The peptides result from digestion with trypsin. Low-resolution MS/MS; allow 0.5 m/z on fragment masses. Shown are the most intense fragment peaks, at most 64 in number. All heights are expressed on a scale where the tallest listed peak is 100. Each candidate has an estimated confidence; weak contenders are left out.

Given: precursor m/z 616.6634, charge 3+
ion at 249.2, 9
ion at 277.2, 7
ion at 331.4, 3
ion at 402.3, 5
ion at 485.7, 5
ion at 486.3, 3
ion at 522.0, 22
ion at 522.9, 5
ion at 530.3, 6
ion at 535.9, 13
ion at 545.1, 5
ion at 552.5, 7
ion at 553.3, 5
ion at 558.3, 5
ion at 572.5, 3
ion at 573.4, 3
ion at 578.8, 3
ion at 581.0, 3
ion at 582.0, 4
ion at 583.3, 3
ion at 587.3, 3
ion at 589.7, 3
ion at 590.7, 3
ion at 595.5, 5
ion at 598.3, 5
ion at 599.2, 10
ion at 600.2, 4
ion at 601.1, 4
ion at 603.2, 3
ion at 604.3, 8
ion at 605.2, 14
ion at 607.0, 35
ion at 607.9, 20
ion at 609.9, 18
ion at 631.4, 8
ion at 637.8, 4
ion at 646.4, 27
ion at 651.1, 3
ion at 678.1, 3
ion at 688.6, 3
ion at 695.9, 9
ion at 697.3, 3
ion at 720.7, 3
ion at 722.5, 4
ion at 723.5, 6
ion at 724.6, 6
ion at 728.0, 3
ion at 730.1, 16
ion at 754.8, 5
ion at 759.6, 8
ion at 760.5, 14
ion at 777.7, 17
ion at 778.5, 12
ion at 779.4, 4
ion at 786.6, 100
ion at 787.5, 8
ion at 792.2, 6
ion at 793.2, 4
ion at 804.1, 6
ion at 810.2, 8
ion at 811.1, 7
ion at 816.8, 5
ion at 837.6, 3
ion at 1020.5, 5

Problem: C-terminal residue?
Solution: Arginine, R.

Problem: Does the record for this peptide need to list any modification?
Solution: The answer is no.

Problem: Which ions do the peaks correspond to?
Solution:
y3 +GVR 331.4
y4 +A 402.3
y5 +Q 530.3
y6 +T 631.4
y13^2 730.1
y14^2 +L 786.6
b2 +YI 277.2
b5 +LSQ 605.2
b9^2 535.9
b13^2 759.6
b15^2 +GV 837.6
y7-18 760.5
y14-18^2 777.7
a2 249.2

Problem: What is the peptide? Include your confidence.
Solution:
1. YILSQTHNIFTQAGVR (confidence 99%)

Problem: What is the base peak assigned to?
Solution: It is y14^2 at m/z 786.6: the last 14 residues (LSQTHNIFTQAGVR), charge 2+.

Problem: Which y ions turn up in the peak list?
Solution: y3, y4, y5, y6, y13 and y14.

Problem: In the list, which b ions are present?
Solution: b2, b5, b9, b13 and b15.